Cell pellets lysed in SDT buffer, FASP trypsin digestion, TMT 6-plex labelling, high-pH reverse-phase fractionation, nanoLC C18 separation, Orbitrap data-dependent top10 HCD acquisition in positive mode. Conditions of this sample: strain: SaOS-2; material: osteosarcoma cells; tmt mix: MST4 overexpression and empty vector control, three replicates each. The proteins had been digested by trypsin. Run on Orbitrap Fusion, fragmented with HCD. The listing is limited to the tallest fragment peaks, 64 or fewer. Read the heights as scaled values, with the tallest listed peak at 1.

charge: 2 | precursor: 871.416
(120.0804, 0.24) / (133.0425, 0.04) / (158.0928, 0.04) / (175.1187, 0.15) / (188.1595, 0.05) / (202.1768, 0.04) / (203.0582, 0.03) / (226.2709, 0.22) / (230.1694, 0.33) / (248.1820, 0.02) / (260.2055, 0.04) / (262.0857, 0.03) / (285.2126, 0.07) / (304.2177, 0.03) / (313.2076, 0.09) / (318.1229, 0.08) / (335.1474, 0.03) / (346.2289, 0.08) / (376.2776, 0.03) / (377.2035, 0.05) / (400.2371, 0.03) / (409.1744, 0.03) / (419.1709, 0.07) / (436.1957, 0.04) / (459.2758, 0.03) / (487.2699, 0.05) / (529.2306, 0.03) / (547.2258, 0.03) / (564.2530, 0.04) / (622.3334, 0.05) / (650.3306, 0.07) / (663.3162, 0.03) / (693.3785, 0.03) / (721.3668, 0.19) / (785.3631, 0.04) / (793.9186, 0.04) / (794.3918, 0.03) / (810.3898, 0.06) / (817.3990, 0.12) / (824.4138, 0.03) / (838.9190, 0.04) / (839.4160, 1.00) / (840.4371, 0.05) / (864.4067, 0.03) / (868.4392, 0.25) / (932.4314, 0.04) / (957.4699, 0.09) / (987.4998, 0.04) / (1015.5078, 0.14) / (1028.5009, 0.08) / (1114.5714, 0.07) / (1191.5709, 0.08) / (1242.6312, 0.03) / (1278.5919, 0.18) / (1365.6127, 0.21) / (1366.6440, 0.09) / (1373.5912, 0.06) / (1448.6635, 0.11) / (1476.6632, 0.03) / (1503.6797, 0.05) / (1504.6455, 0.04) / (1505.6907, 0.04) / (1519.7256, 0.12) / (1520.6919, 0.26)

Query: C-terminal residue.
Arginine, symbol R.

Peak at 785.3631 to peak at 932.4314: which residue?
Observed 147.0683, residue mass 147.0684, matched to phenylalanine (F).

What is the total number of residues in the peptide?
It contains 12 residues.

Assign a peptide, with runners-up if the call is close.
[TMT6plex]-M[Oxidation]SSYAFFVQTC[Carbamidomethyl]R
Confidence: 99%

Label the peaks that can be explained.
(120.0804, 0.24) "immonium F" / (133.0425, 0.04) "immonium C(cam)" / (158.0928, 0.04) "y1-NH3+" / (175.1187, 0.15) "y1+" / (188.1595, 0.05) "n/a" / (202.1768, 0.04) "n/a" / (203.0582, 0.03) "n/a" / (226.2709, 0.22) "n/a" / (230.1694, 0.33) "intact tag" / (248.1820, 0.02) "n/a" / (260.2055, 0.04) "n/a" / (262.0857, 0.03) "n/a" / (285.2126, 0.07) "n/a" / (304.2177, 0.03) "n/a" / (313.2076, 0.09) "n/a" / (318.1229, 0.08) "y2-NH3+" / (335.1474, 0.03) "y2+" / (346.2289, 0.08) "n/a" / (376.2776, 0.03) "n/a" / (377.2035, 0.05) "b1+" / (400.2371, 0.03) "b2-CH4SO+" / (409.1744, 0.03) "n/a" / (419.1709, 0.07) "y3-NH3+" / (436.1957, 0.04) "y3+" / (459.2758, 0.03) "n/a" / (487.2699, 0.05) "b3-CH4SO+" / (529.2306, 0.03) "n/a" / (547.2258, 0.03) "y4-NH3+" / (564.2530, 0.04) "y4+" / (622.3334, 0.05) "n/a" / (650.3306, 0.07) "b4-CH4SO+" / (663.3162, 0.03) "y5+" / (693.3785, 0.03) "n/a" / (721.3668, 0.19) "b5-CH4SO+" / (785.3631, 0.04) "b5+" / (793.9186, 0.04) "n/a" / (794.3918, 0.03) "n/a" / (810.3898, 0.06) "y6+" / (817.3990, 0.12) "n/a" / (824.4138, 0.03) "n/a" / (838.9190, 0.04) "n/a" / (839.4160, 1.00) "precursor-CH4SO++" / (840.4371, 0.05) "n/a" / (864.4067, 0.03) "n/a" / (868.4392, 0.25) "b6-CH4SO+" / (932.4314, 0.04) "b6+" / (957.4699, 0.09) "y7+" / (987.4998, 0.04) "n/a" / (1015.5078, 0.14) "b7-CH4SO+" / (1028.5009, 0.08) "y8+" / (1114.5714, 0.07) "b8-CH4SO+" / (1191.5709, 0.08) "y9+" / (1242.6312, 0.03) "b9-CH4SO+" / (1278.5919, 0.18) "y10+" / (1365.6127, 0.21) "y11+" / (1366.6440, 0.09) "n/a" / (1373.5912, 0.06) "n/a" / (1448.6635, 0.11) "n/a" / (1476.6632, 0.03) "n/a" / (1503.6797, 0.05) "n/a" / (1504.6455, 0.04) "n/a" / (1505.6907, 0.04) "n/a" / (1519.7256, 0.12) "n/a" / (1520.6919, 0.26) "n/a"

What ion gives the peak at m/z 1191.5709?
m/z 1191.5709 corresponds to y9+, i.e. the last 9 residues (YAFFVQTCR), charge 1+.

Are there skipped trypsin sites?
No site was missed.